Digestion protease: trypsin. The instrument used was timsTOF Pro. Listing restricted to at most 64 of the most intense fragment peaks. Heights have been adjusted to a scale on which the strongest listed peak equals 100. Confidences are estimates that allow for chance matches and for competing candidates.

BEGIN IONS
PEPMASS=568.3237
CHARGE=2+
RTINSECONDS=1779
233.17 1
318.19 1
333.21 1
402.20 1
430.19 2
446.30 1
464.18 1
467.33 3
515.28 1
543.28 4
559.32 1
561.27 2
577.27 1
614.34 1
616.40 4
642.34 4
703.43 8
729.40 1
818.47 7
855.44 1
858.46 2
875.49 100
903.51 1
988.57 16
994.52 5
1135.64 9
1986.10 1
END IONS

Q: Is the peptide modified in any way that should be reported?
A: No modifications to list.

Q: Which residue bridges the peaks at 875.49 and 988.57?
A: They sit 113.08 apart, and that matches leucine or isoleucine (L/I) (residue mass 113.08).

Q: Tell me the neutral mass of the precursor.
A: Neutral mass = 2 × (m/z − 1.00728) = 1134.633 Da.

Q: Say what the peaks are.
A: 333.21 (y3), 446.30 (y4), 616.40 (y6), 703.43 (y7), 818.47 (y8), 875.49 (y9), 988.57 (y10), 577.27 (b6), 858.46 (y9-NH3), 559.32 (p-H2O^2), 1135.64 (p)

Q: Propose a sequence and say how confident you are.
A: {"FLGDSGLLVSK": "very strong"}

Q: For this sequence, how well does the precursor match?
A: m/z calculated: 568.3215. Resulting error: +3.8 ppm.

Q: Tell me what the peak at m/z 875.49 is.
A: m/z 875.49 is labelled y9, which refers to the last 9 residues (GDSGLLVSK), charge 1+.

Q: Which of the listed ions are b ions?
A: b6.